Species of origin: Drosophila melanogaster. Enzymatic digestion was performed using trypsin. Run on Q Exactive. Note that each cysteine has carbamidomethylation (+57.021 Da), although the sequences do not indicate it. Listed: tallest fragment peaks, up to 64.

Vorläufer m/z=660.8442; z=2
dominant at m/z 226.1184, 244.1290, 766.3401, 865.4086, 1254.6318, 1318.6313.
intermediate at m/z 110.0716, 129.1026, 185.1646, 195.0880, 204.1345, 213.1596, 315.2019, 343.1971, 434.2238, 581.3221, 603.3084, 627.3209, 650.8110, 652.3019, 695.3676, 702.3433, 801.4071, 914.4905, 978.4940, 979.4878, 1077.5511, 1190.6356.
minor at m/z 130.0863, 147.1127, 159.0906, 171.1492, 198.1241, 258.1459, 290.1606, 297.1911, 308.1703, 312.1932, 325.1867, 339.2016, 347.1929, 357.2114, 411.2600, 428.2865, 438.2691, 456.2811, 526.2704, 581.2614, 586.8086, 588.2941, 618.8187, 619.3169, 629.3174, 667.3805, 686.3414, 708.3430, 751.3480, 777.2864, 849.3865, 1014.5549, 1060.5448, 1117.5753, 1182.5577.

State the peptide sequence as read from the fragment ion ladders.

Precursor m/z = 660.8442, charge = 2+, neutral mass = 1319.674 Da.

y series, C-terminal residue first, counted from water plus a proton (19.018):
y1 147.1127: +128.0949 = K
y3 347.1929: +200.0802 = a gap (could be A + E, in either order)
y4 434.2238: +87.0309 = S
y5 581.2614: +147.0376 = M(+15.99)
y6 652.3019: +71.0405 = A
y7 766.3401: +114.0382 = N
y8 865.4086: +99.0685 = V
y9 978.4940: +113.0854 = L/I
y10 1077.5511: +99.0571 = V
From the last y ion up to MH+: 243.13 = a gap (could be D + K, or R + S, in either order)

Reading the b ions from the N-terminus, with a proton (1.007) as the start:
b? 244.1290: +243.1217 = a gap (could be D + K, or R + S, in either order)
b? 343.1971: +99.0681 = V
b? 456.2811: +113.0840 = L/I

From these steps alone: [243.1217 Da]VLVNAM[Oxidation]S[200.0802 Da]K. L = Leu or Ile.

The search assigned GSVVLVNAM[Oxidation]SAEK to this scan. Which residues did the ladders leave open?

243.1217: GSV, 243.122 by calculation
200.0802: AE, 200.080 by calculation
Its calculated mass is 1319.676 Da, and the precursor gives 1319.674.

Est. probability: 99%
Ion assignments: 129.1026: y1-H2O, 130.0863: y1-NH3, 147.1127: y1, 226.1184: b3-H2O, 244.1290: b3, 258.1459: y2-H2O, 315.2019: a4, 325.1867: b4-H2O, 343.1971: b4, 347.1929: y3, 428.2865: a5, 434.2238: y4, 438.2691: b5-H2O, 456.2811: b5, 581.2614: y5, 652.3019: y6, 702.3433: y7-CH4SO, 766.3401: y7, 801.4071: y8-CH4SO, 865.4086: y8, 914.4905: y9-CH4SO, 978.4940: y9, 1077.5511: y10